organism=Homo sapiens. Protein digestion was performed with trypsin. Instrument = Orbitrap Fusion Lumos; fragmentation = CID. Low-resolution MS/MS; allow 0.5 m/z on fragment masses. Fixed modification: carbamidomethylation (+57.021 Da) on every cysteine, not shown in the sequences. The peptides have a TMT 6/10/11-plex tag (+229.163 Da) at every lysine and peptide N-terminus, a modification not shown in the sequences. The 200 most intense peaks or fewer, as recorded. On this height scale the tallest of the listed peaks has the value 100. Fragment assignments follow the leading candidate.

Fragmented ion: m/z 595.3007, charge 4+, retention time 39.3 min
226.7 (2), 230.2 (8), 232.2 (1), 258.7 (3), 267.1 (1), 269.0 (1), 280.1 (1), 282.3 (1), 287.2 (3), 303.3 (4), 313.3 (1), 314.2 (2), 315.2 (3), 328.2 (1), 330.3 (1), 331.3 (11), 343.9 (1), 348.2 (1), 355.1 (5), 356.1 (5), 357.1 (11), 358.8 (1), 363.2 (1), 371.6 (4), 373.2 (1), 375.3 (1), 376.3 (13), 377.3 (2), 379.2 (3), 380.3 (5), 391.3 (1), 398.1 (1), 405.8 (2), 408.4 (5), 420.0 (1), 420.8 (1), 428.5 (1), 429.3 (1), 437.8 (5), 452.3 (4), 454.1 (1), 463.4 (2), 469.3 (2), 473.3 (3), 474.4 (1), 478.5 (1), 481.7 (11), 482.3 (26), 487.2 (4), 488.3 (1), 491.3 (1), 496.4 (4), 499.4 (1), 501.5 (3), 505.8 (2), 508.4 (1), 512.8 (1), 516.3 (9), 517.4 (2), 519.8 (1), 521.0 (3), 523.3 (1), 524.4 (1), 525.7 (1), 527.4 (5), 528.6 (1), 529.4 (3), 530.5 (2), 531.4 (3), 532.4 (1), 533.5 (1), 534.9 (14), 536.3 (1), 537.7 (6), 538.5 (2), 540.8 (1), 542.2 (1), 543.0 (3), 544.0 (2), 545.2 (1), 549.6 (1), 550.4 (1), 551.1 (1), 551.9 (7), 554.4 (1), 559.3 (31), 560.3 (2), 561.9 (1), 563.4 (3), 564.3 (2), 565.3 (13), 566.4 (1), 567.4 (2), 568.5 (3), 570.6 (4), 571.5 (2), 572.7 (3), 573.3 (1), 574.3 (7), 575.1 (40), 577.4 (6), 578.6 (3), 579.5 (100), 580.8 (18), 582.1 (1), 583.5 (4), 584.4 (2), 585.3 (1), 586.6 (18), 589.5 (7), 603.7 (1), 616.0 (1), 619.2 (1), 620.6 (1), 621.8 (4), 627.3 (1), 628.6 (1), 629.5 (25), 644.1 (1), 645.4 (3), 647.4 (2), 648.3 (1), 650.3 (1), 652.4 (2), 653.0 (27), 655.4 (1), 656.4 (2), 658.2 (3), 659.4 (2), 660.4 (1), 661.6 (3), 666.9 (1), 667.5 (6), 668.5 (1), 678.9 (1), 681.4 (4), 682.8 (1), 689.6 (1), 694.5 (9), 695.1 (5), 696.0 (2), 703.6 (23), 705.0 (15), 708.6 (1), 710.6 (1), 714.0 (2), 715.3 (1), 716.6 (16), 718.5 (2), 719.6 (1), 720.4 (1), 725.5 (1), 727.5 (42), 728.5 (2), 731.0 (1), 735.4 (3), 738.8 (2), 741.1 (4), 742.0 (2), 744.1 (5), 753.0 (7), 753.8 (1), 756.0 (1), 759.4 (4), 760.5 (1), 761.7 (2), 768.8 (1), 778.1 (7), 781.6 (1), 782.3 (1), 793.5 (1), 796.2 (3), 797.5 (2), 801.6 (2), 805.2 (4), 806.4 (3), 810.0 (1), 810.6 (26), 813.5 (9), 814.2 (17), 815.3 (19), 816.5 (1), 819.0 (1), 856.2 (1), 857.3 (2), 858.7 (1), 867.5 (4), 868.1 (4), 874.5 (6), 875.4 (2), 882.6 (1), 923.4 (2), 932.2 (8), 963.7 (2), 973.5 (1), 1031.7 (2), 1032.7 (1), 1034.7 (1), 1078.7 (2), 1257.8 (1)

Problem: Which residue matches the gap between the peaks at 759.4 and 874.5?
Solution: Delta = 115.1; match: aspartate (D) (residue mass 115.0).

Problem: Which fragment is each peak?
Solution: 379.2 = y3, 487.2 = y8(2+), 516.3 = y4, 517.4 = y4 M+1, 537.7 = y9(2+), 559.3 = a1, 565.3 = y14(3+), 645.4 = y5, 653.0 = b7(2+), 694.5 = b8-H2O(2+), 703.6 = b8(2+), 716.6 = b14(3+), 753.0 = b9(2+), 759.4 = y6, 760.5 = y6 M+1, 797.5 = b3-H2O, 810.6 = b10(2+), 815.3 = b3, 816.5 = b3 M+1, 867.5 = b11(2+), 874.5 = y7, 875.4 = y7 M+1

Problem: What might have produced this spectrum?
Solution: KVEWTSDTVDNEHM(ox)GR (confident)

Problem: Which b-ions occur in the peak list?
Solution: b3, b7, b8, b9, b10, b11 and b14.

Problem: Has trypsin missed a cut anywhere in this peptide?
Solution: The enzyme failed to cut after K1, giving a count of 1.